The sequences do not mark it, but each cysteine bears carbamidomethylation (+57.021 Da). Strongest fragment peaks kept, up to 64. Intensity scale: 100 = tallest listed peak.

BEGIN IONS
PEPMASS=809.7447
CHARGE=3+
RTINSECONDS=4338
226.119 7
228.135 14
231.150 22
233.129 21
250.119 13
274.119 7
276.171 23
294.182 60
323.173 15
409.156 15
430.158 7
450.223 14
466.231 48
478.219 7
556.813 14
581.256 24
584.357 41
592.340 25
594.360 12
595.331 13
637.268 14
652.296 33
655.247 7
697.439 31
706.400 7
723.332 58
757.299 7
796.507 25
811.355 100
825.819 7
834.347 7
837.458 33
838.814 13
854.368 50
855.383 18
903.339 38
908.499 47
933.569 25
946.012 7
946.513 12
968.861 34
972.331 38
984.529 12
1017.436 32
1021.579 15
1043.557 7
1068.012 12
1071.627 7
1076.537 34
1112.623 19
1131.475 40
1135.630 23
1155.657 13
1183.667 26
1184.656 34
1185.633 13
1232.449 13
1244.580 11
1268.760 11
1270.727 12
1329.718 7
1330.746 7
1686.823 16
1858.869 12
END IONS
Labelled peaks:
294.182: y2
466.231: y4
581.256: y5
652.296: y6
723.332: y7
854.368: y8
1017.436: y9
1131.475: y10
1244.580: y11
1076.537: y19++
276.171: b2
1112.623: b9
556.813: b9++
1183.667: b10
592.340: b10++
1068.012: y19-NH3++
409.156: internal NYM
595.331: internal PNRLN
Shortlist: {"KFPNRLNLEAINYMAADGDFK": "near certain, 99%"}
Mods: none; Molecular formula: C109H167N29O32S; Precursor mass error: +2.9 ppm; Explained intensity: 39%; Bonds covered: 11 of 20; Taxon: Homo sapiens; Order taken from the database: K1-F2, P3-E9, G18-D19, F20-K21

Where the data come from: Sampled organism(s): Homo sapiens. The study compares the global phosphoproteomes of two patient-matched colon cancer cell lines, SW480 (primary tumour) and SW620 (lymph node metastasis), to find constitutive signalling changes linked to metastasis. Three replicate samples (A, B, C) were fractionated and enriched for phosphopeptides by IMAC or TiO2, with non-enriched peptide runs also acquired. Conditions of this sample: material: cultured colon cancer cells; method: Q Exactive LC-MS/MS. Fragmentation | HCD.